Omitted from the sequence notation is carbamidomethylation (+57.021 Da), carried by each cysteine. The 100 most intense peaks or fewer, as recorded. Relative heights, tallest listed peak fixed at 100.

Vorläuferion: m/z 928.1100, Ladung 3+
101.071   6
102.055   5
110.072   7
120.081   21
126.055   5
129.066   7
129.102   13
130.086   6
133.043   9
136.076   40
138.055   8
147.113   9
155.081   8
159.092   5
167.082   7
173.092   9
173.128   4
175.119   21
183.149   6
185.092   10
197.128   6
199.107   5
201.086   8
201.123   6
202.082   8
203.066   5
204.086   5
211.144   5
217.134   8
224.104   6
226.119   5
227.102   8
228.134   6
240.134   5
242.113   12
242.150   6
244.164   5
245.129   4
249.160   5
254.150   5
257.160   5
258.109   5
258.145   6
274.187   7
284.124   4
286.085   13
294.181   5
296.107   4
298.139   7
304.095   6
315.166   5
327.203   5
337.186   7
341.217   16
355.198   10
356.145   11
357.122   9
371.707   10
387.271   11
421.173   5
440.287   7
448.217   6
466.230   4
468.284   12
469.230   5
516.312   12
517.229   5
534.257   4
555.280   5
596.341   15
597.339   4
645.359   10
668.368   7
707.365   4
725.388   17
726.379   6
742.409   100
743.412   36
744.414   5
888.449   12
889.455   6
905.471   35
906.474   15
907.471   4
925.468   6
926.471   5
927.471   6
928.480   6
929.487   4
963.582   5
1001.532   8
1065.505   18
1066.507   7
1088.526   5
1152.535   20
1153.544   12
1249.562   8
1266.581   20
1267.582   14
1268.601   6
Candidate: AEPGSLLQEYIN[Deamidated]SINSCYPEEIVR
Assignment confidence: 95%
Other possibilities: -
Error: -3.1 ppm | Cleavages seen: 16 of 23 | Taxon: Homo sapiens | Residues whose order the peaks leave open: A1-E2, G4-L6, Q8-E9, I11-I14
Peak identities:
| m/z | ion |
|---|---|
| 101.07 | Q immonium |
| 102.06 | E immonium |
| 133.04 | C(cam) immonium |
| 136.08 | Y immonium |
| 155.08 | internal PG |
| 173.09 | a2 |
| 173.13 | internal SL-CO |
| 175.12 | y1 |
| 199.11 | internal EP-CO |
| 201.09 | b2 |
| 201.12 | internal SL |
| 202.08 | internal NS |
| 203.07 | internal N[Deamidated]S |
| 224.10 | internal PGS-H2O |
| 227.10 | internal EP |
| 228.13 | internal IN |
| 240.13 | internal GSL-H2O |
| 242.11 | internal PGS |
| 242.15 | internal LQ |
| 257.16 | y2-NH3 |
| 258.11 | internal QE |
| 258.15 | internal GSL |
| 274.19 | y2 |
| 284.12 | internal EPG |
| 298.14 | b3 |
| 315.17 | internal SIN |
| 355.20 | internal PGSL |
| 356.15 | internal PEE |
| 371.71 | y6^2 |
| 387.27 | y3 |
| 421.17 | internal QEY |
| 468.28 | internal PGSLL |
| 469.23 | internal PEEI |
| 516.31 | y4 |
| 534.26 | internal LQEY |
| 555.28 | b6 |
| 596.34 | internal PGSLLQ |
| 597.34 | internal PGSLLQ iso1 |
| 645.36 | y5 |
| 668.37 | b7 |
| 725.39 | y6-NH3 |
| 742.41 | y6 |
| 743.41 | y6 iso1 |
| 744.41 | y6 iso2 |
| 888.45 | y7-NH3 |
| 889.46 | y7-NH3 iso1 |
| 905.47 | y7 |
| 906.47 | y7 iso1 |
| 907.47 | y7 iso2 |
| 925.47 | b9 |
| 926.47 | b9 iso1 |
| 1065.51 | y8 |
| 1066.51 | y8 iso1 |
| 1088.53 | b10 |
| 1152.54 | y9 |
| 1153.54 | y9 iso1 |
| 1249.56 | y10-NH3 |
| 1266.58 | y10 |
| 1267.58 | y10 iso1 |

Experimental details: The sample comes from Homo sapiens. Recorded for this sample: material: ejaculated spermatozoa. The proteins had been digested by trypsin. MS2 fragmentation method: HCD.